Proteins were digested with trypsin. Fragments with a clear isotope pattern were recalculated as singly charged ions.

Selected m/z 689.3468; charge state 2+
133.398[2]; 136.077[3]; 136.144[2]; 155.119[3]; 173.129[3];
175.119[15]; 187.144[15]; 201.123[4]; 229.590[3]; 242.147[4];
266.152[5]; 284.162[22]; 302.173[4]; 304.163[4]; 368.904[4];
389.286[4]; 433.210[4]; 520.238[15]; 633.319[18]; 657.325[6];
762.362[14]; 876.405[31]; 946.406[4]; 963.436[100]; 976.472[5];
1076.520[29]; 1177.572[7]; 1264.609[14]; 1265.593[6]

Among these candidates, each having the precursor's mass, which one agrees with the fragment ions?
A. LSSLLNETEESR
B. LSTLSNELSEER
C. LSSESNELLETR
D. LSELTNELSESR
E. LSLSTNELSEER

LSTLSNELSEER, listed as B. Totals of matched b and y ions: 5 for A, 12 for B, 4 for C, 4 for D and 10 for E.

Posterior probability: 99%
Peaks accounted for: y8 = 963.436; y7 = 876.405; y9 = 1076.520; b3-18 = 284.162; y5 = 633.319; y1 = 175.119; y4 = 520.238; y6 = 762.362; y11 = 1264.609; y10 = 1177.572; b3 = 302.173; y2 = 304.163; y8-17 = 946.406; b2 = 201.123; a2 = 173.129